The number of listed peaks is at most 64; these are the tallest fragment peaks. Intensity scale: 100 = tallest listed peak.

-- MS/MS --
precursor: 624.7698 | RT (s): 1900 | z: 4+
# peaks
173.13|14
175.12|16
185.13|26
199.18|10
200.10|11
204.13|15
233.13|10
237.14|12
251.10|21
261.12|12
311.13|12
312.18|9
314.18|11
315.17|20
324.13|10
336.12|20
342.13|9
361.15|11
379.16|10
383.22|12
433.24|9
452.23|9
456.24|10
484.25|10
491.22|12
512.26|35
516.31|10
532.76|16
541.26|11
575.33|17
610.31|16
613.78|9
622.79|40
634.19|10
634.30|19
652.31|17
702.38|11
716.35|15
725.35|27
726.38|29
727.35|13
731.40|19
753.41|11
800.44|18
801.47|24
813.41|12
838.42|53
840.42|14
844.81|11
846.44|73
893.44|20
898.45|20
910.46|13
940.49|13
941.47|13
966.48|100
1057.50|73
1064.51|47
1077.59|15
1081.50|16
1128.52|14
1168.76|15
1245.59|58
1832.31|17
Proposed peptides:
* VHADQTPEDLDM[Oxidation]DDGDTIEAHR (confidence 0.90)
Mods: oxidation on M12
Calculated monoisotopic mass: 2495.0507 Da
Mass error: -0.2 ppm
Matched intensity: 13%
Backbone bonds with an ion: 8 of 21
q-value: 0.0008
Taxon: Candida albicans
Precursor neutral mass: 2495.050 Da
Order not fixed by the main ion series: V1-H2, A3-T6, P7-D14, G15-D16, T17-I18
Fragment assignments: 175.12 -> y(1)+, 237.14 -> b(2)+, 312.18 -> y(2)+, 383.22 -> y(3)+, 512.26 -> y(4)+, 634.30 -> b(6)-H2O+, 652.31 -> b(6)+, 726.38 -> y(6)+, 898.45 -> y(8)+

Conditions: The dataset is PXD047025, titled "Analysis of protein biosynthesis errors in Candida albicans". The origin of the sample is Candida albicans. Conditions of this sample: strain: T0; genotype: wild type; material: cells; medium: YPD; time: exponential phase (OD 1.0-1.5). The protein sample was treated with trypsin for digestion. Measured on Q Exactive.